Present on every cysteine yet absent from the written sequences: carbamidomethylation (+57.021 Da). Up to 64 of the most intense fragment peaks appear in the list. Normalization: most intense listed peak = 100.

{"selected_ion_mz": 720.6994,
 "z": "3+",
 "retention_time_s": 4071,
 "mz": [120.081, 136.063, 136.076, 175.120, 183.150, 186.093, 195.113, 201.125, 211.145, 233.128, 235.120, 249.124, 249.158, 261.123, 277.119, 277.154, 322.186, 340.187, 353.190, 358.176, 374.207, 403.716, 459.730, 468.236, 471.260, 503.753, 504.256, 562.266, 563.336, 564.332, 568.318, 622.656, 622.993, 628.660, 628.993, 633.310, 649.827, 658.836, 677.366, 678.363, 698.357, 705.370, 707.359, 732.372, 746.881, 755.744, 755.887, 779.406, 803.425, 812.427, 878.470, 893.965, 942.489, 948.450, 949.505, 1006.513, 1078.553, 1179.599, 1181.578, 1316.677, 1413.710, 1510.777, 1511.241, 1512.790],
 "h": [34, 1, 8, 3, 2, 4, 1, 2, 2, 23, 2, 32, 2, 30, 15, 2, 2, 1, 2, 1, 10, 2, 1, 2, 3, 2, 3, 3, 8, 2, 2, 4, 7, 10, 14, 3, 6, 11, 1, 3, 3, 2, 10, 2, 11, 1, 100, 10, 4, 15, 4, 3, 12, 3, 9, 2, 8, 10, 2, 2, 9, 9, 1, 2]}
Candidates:
1. FEPYLPPHTEAVTDQLFR [99%]
Modifications: none; Chemical formula: C101H146N24O29; Monoisotopic mass: 2159.0688 Da; Matched intensity: 89%; Backbone bonds with an ion: 15 of 17; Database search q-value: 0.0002; Source protein: 1-alkyl-2-acetylglycerophosphocholine esterase (AO090012000372, Q2UD03); Measured neutral mass: 2159.076 Da; Residues whose order the peaks leave open: F1-E2, Q15-L16
Annotation:
y13(2+)	755.887
F immonium	120.081
a2	249.124
int(PY)	261.123
int(PY-CO)	233.128
b2	277.119
y14(2+)	812.427
y16(3+) 13C	628.993
y16(2+)	942.489
y11(2+)	658.836
y13-H2O(2+)	746.881
int(PYL)	374.207
y10	1179.599
y6	779.406
y12(2+)	707.359
y16(3+)	628.660
y12	1413.710
y8	949.505
y13	1510.777
Y immonium	136.076
y4	563.336
y9	1078.553
y11-H2O(2+)	649.827
y7	878.470
y14-H2O(2+)	803.425
y12-H2O(2+)	698.357
y15(2+)	893.965
y1	175.120
y5	678.363
int(PYLP)	471.260
int(PPHTE)	562.266
int(LP)	211.145
int(LP-CO)	183.150
int(VT)	201.125
int(PYLPPH)	705.370
y11	1316.677
int(YL-CO)	249.158
y2	322.186
int(PH)	235.120
int(YL)	277.154
int(PP)	195.113

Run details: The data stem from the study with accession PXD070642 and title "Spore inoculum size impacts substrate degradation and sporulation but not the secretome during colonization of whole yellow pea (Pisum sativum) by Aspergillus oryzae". The study's record names Lathyrus oleraceus and Aspergillus oryzae RIB40. Sample conditions: material: aqueous extract of colonized pea; time: 7 days; medium: whole yellow pea (solid-state fermentation). Proteins were subjected to digestion with trypsin. Note that the instrument was Orbitrap Exploris 480.